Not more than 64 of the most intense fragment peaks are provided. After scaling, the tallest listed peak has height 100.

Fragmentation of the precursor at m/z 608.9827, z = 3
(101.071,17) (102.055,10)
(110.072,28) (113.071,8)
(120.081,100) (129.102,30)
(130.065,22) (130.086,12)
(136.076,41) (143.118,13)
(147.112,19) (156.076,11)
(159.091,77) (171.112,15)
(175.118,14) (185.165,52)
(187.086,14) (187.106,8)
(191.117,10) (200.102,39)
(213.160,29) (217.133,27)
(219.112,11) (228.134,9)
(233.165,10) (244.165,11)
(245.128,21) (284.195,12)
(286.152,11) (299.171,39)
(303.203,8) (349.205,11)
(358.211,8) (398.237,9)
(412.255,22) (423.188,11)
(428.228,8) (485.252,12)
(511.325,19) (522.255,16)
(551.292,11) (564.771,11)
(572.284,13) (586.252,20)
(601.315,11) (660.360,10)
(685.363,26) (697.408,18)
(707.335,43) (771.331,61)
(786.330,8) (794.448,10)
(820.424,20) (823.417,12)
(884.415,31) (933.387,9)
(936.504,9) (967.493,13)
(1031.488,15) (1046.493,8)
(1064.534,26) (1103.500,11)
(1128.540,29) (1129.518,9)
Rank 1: IVAQVWPFLGQYM(ox)EK (99%)
Modifications: oxidation on M13 | Chemical formula: C87H129N19O22S | Precursor error: -1.0 ppm | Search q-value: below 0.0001 | Protein: Extended synaptotagmin-1 (Esyt1, Q3U7R1) | Protein positions: 135-149 | Residues whose order the peaks leave open: I1-V2, G10-Q11, M13-E14
Peak labels:
y(1)	147.112
y(3)	423.188
y(4)	586.252
y(6)	771.331
y(7)	884.415
y(8)	1031.488
y(9)	1128.540
y(9)²⁺	564.771
y(11)²⁺	707.335
b(2)	213.160
b(3)	284.195
b(4)	412.255
b(5)	511.325
b(6)	697.408
b(7)	794.448
y(1)-H2O	129.102
y(1)-NH3	130.086
y(4)-CH4SO	522.255
y(9)-CH4SO	1064.534
a(2)	185.165
internal VA-CO	143.118
internal VA	171.112
internal AQ	200.102
internal PF-CO	217.133
internal QV	228.134
internal PF	245.128
internal VW	286.152
internal VAQ	299.171
internal PFL	358.211
internal VAQV	398.237
internal AQVW	485.252
Imm-Q	101.071
Imm-E	102.055
Imm-F	120.081
Imm-Y	136.076
Imm-W	159.091

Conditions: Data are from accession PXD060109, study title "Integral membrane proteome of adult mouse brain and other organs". Origin (species): Mus musculus. Experimental condition: genotype: wild type; material: lung; extract: integral membrane fraction (carbonate-extracted); time: adult. Protein digestion was performed with trypsin.